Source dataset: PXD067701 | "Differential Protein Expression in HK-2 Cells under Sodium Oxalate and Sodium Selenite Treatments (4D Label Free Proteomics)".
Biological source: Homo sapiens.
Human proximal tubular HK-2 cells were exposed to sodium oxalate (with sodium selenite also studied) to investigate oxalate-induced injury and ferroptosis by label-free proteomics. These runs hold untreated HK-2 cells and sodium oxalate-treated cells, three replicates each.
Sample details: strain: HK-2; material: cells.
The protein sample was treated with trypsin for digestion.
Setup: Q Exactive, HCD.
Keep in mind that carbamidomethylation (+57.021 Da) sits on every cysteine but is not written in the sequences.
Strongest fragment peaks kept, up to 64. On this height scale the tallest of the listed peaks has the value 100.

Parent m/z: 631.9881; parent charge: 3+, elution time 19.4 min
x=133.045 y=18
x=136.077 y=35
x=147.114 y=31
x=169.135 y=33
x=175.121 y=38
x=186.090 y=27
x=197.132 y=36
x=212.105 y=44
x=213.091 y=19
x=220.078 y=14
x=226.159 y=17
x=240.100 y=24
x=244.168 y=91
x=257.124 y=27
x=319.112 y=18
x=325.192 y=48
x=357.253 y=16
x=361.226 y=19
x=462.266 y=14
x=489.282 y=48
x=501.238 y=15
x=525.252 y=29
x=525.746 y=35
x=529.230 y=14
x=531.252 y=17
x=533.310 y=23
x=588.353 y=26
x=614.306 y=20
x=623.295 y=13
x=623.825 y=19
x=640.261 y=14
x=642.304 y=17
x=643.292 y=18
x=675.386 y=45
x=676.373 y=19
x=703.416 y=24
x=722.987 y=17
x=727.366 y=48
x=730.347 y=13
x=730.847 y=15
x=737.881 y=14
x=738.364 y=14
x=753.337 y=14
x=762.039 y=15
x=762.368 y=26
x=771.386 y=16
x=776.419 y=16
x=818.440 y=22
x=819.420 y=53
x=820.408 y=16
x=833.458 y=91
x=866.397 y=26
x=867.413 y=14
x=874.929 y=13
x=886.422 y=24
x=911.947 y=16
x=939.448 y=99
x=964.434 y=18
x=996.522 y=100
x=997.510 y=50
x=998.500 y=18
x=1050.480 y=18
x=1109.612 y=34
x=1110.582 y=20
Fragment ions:
* 136.077 = immonium Y
* 175.121 = y1
* 240.100 = b3-NH3
* 257.124 = b3
* 361.226 = y3
* 489.282 = y4
* 531.252 = b9++
* 588.353 = y5
* 623.825 = y11++
* 675.386 = y6
* 737.881 = y13++
* 776.419 = y7
* 819.420 = y14++
* 833.458 = y8
* 874.929 = y15-NH3++
* 911.947 = y16++
* 996.522 = y9
* 1109.612 = y10
Plausible peptides:
- AGQYNNHLYGTSVQSVR (0.99)
Modified residues: none; Matched intensity: 35%; Bond coverage: 13 of 16; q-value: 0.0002; Source protein: Disks large homolog 1 (DLG1, Q12959); Location: 781-797; Neutral mass: 1892.942 Da; Termini: one end was not made by the enzyme